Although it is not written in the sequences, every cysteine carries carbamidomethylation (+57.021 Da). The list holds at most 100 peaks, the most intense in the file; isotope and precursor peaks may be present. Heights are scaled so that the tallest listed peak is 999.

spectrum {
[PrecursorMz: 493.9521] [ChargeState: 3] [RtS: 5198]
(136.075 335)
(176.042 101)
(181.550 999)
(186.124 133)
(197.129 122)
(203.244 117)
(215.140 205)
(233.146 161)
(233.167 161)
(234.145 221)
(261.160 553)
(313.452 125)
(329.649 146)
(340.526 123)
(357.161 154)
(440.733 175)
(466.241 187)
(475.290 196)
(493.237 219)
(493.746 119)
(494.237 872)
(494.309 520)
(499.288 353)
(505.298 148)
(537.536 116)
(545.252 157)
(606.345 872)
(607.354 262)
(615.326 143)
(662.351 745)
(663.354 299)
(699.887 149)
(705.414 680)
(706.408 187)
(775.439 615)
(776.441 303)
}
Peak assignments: 234.145 y2 +SK, 505.298 y5 +SLA, 606.345 y6 +T, 705.414 y7 +V, 499.288 b5, 662.351 b6 +Y, 775.439 b7 +L, 136.075 imm. Y, 607.354 y6 isotope, 663.354 b6 isotope, 776.441 b7 isotope
Proposed peptide: KDAAIYLVTSLASK, very likely, 90%
Molecular formula: C67H114N16O21
Theoretical neutral mass: 1478.8344 Da
Protein match: Exportin-2 (Cse1l, Q9ERK4)
Measured neutral mass: 1478.834 Da
Cleavage: one end was not made by the enzyme

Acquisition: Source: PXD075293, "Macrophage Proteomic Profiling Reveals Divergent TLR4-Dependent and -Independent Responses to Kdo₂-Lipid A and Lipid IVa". The sample was sourced from Mus musculus. Experimental condition: strain: immortalized bone-marrow-derived macrophages (iBMDM); material: cells; genotype: wild type; treatment: Pam3CSK4 priming then transfected Kdo2-lipid A (double stimulation); time: 6 h priming then 24 h transfection. Digestion of the proteins employed trypsin. Mass spectrometer LTQ Orbitrap Elite, fragmentation HCD.